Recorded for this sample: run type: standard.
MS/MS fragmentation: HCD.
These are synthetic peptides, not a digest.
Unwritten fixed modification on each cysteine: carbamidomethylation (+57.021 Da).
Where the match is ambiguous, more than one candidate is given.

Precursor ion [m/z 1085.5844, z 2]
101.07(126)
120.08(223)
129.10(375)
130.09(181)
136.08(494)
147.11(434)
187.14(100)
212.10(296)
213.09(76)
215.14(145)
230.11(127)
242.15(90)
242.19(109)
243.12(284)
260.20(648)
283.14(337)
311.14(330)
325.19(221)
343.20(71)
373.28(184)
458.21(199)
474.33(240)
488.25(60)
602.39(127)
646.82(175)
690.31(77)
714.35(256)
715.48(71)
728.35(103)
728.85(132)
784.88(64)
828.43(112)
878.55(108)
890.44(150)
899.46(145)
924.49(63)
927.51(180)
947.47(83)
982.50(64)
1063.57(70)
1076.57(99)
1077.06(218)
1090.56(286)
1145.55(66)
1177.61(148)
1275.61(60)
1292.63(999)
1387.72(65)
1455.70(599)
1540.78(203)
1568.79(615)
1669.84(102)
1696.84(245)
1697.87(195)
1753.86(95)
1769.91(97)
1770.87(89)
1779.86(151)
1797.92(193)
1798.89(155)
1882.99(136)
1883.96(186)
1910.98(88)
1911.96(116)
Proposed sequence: FYFLTRVYSDYLQTILK
Conf.: 99%
Molecular formula: C106H156N22O27
Precursor error: +1.5 ppm
Share of listed intensity explained: 81%
Stretches of unproven order: F1-Y2, L4-R6
Marked peaks: 147.11 is y1; 260.20 is y2; 373.28 is y3; 474.33 is y4; 602.39 is y5; 715.48 is y6; 878.55 is y7; 311.14 is b2; 458.21 is b3; 828.43 is b6; 927.51 is b7; 1090.56 is b8; 1177.61 is b9; 1292.63 is b10; 646.82 is b10^2; 1455.70 is b11; 728.35 is b11^2; 1568.79 is b12; 784.88 is b12^2; 1696.84 is b13; 899.46 is b14^2; 1910.98 is b15; 129.10 is y1-H2O; 130.09 is y1-NH3; 242.19 is y2-H2O; 1063.57 is y9-NH3; 1275.61 is b10-NH3; 1779.86 is b14-H2O; 890.44 is b14-H2O^2; 947.47 is b15-NH3^2; 283.14 is a2; 1540.78 is a12; 1076.57 is parent-H2O^2; 1077.06 is parent-NH3^2; 187.14 is int(LT-CO); 212.10 is int(QT-H2O); 215.14 is int(LT); 230.11 is int(QT); 242.15 is int(LQ); 325.19 is int(LQT-H2O); 343.20 is int(LQT); 101.07 is imm(Q); 120.08 is imm(F); 136.08 is imm(Y); 728.85 is b11^2 iso1